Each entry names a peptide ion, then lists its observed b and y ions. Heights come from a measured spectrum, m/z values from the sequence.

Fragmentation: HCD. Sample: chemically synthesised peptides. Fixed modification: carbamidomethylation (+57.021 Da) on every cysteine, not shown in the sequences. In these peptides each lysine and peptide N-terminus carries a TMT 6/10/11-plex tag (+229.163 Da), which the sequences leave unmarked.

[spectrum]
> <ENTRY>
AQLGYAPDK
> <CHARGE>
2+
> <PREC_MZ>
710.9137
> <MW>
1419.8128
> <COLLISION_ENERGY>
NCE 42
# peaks
301.207 : 65 <b1>, 376.276 : 100 <y1>, 429.266 : 89 <b2>
491.303 : 6 <y2>, 542.350 : 24 <b3>, 588.355 : 74 <y3>
599.371 : 46 <b4>, 659.393 : 25 <y4>, 762.435 : 39 <b5>
822.456 : 5 <y5>, 833.472 : 21 <b6>, 879.477 : 13 <y6>
992.561 : 6 <y7>, 1045.552 : 5 <b8>, 1120.620 : 2 <y8>

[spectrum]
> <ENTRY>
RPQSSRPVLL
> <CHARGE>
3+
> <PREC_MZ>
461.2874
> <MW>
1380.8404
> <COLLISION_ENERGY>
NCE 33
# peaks
132.102 : 100 <y1>, 193.639 : 33 <b1^2>, 245.186 : 78 <y2>
306.195 : 6 <b3^2>, 344.254 : 17 <y3>, 349.711 : 11 <b4^2>
393.227 : 22 <b5^2>, 441.307 : 11 <y4>, 450.269 : 67 <y8^2>
471.278 : 50 <b6^2>, 483.324 : 22 <b2>, 498.795 : 17 <y9^2>
569.338 : 11 <b8^2>, 625.880 : 6 <b9^2>, 684.440 : 22 <y6>
771.472 : 28 <y7>, 899.531 : 6 <y8>, 996.584 : 22 <y9>

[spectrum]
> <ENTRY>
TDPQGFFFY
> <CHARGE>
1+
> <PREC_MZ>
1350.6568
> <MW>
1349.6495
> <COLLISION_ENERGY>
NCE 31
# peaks
329.150 : 1 <y2>, 331.218 : 8 <b1>, 446.245 : 100 <b2>
543.298 : 3 <b3>, 671.356 : 14 <b4>, 728.378 : 17 <b5>
875.446 : 29 <b6>, 905.419 : 8 <y7>, 1022.514 : 24 <b7>
1169.583 : 12 <b8>

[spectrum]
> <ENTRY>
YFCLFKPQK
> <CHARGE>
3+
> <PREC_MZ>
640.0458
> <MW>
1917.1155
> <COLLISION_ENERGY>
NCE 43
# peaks
376.276 : 35 <y1>, 393.234 : 36 <b1>, 479.826 : 7 <y4^2>
504.334 : 9 <y2>, 540.302 : 17 <b2>, 553.360 : 4 <y5^2>
601.387 : 100 <y3>, 609.902 : 3 <y6^2>, 659.375 : 13 <b6^2>
689.918 : 2 <y7^2>, 700.333 : 33 <b3>, 763.452 : 5 <y8^2>
813.417 : 26 <b4>, 958.645 : 4 <y4>, 960.485 : 14 <b5>

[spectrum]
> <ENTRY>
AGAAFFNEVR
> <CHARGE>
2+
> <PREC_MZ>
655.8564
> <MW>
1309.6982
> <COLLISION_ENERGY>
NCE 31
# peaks
175.119 : 40 <y1>, 274.187 : 100 <y2>, 301.207 : 23 <b1>
358.229 : 7 <b2>, 403.230 : 2 <y3>, 429.266 : 14 <b3>
500.303 : 21 <b4>, 517.273 : 3 <y4>, 647.371 : 56 <b5>
664.341 : 5 <y5>, 794.440 : 21 <b6>, 811.410 : 8 <y6>
882.447 : 10 <y7>, 908.483 : 17 <b7>, 953.484 : 5 <y8>
1010.505 : 28 <y9>, 1037.525 : 66 <b8>, 1136.594 : 16 <b9>

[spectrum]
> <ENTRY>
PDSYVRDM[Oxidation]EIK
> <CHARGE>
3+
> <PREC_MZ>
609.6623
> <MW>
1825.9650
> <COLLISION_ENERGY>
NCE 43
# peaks
376.276 : 100 <y1>, 442.250 : 72 <b2>, 474.261 : 12 <b6^2>
489.360 : 49 <y2>, 518.787 : 6 <y6^2>, 529.282 : 47 <b3>
531.775 : 25 <b7^2>, 618.402 : 24 <y3>, 692.345 : 52 <b4>
791.414 : 22 <b5>, 1062.542 : 9 <b7>

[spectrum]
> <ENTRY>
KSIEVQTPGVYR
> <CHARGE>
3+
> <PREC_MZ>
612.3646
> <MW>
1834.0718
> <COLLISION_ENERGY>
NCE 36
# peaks
175.119 : 43 <y1>, 294.218 : 12 <b1^2>, 296.166 : 11 <y5^2>
337.734 : 28 <b2^2>, 338.182 : 6 <y2>, 346.690 : 1 <y6^2>
394.276 : 26 <b3^2>, 437.251 : 2 <y3>, 458.797 : 100 <b4^2>
494.272 : 6 <y4>, 508.331 : 36 <b5^2>, 572.361 : 72 <b6^2>
587.428 : 5 <b1>, 591.325 : 60 <y5>, 622.884 : 53 <b7^2>
671.411 : 1 <b8^2>, 674.460 : 4 <b2>, 692.373 : 24 <y6>
699.922 : 37 <b9^2>, 749.456 : 10 <b10^2>, 820.431 : 26 <y7>
830.987 : 16 <b11^2>, 916.587 : 15 <b4>, 919.500 : 26 <y8>
1015.655 : 9 <b5>, 1048.542 : 23 <y9>, 1143.714 : 7 <b6>
1161.626 : 6 <y10>, 1244.761 : 4 <b7>, 1248.658 : 14 <y11>

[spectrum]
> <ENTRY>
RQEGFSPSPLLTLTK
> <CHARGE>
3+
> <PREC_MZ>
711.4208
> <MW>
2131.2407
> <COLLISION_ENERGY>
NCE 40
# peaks
257.669 : 2 <b2^2>, 322.190 : 6 <b3^2>, 350.701 : 6 <b4^2>
376.276 : 57 <y1>, 386.271 : 9 <b1>, 424.235 : 9 <b5^2>
459.315 : 2 <y6^2>, 467.751 : 40 <b6^2>, 477.323 : 100 <y2>
514.330 : 3 <b2>, 516.277 : 12 <b7^2>, 559.793 : 58 <b8^2>
590.407 : 52 <y3>, 608.320 : 26 <b9^2>, 643.372 : 11 <b3>
664.862 : 42 <b10^2>, 691.455 : 94 <y4>, 700.394 : 4 <b4>
721.404 : 11 <b11^2>, 771.927 : 3 <b12^2>, 804.539 : 46 <y5>
847.462 : 10 <b5>, 934.494 : 23 <b6>, 1014.676 : 13 <y7>
1031.547 : 3 <b7>, 1118.579 : 31 <b8>, 1215.632 : 2 <b9>
1328.716 : 7 <b10>

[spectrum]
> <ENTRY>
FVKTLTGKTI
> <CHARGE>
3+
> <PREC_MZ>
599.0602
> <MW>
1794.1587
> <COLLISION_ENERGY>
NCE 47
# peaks
132.102 : 6 <y1>, 233.150 : 7 <y2>, 377.239 : 100 <b1>
417.286 : 23 <b3^2>, 467.810 : 24 <b4^2>, 476.307 : 52 <b2>
524.352 : 19 <b5^2>, 574.876 : 9 <b6^2>, 590.407 : 8 <y3>
603.387 : 9 <b7^2>, 647.429 : 36 <y4>, 660.437 : 8 <y8^2>
709.971 : 4 <y9^2>, 748.477 : 40 <y5>, 833.565 : 9 <b3>
861.561 : 19 <y6>, 934.613 : 7 <b4>, 962.608 : 17 <y7>
1047.697 : 5 <b5>

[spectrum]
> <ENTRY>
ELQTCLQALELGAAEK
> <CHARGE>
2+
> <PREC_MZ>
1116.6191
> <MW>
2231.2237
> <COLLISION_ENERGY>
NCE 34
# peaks
359.213 : 78 <b1>, 376.276 : 100 <y1>, 472.297 : 67 <b2>
505.318 : 43 <y2>, 576.355 : 46 <y3>, 600.355 : 66 <b3>
647.393 : 28 <y4>, 701.403 : 39 <b4>, 704.414 : 83 <y5>
817.498 : 60 <y6>, 861.434 : 48 <b5>, 946.541 : 70 <y7>
974.518 : 54 <b6>, 1059.625 : 39 <y8>, 1102.576 : 66 <b7>
1130.662 : 46 <y9>, 1173.614 : 55 <b8>, 1258.720 : 29 <y10>
1286.698 : 27 <b9>, 1371.804 : 20 <y11>, 1415.740 : 34 <b10>
1528.824 : 19 <b11>, 1531.835 : 19 <y12>, 1632.883 : 20 <y13>

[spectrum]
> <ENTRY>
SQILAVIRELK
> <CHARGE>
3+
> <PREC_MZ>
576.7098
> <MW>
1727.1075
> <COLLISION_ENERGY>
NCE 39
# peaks
317.202 : 29 <b1>, 376.276 : 86 <y1>, 445.261 : 43 <b2>
489.360 : 71 <y2>, 555.863 : 57 <b8^2>, 558.345 : 86 <b3>
585.892 : 29 <y8^2>, 618.402 : 86 <y3>, 620.385 : 29 <b9^2>
642.434 : 29 <y9^2>, 671.429 : 57 <b4>, 706.464 : 43 <y10^2>
742.466 : 100 <b5>, 841.534 : 57 <b6>

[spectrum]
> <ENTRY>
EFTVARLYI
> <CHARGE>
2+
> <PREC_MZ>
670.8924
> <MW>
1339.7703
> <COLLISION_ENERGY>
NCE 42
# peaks
132.102 : 7 <y1>, 295.165 : 38 <y2>, 359.213 : 71 <b1>
467.271 : 78 <b6^2>, 506.281 : 39 <b2>, 523.813 : 10 <b7^2>
564.350 : 7 <y4>, 605.345 : 6 <b8^2>, 607.329 : 100 <b3>
635.388 : 14 <y5>, 706.397 : 93 <b4>, 734.456 : 12 <y6>
777.434 : 47 <b5>, 835.504 : 16 <y7>, 982.572 : 37 <y8>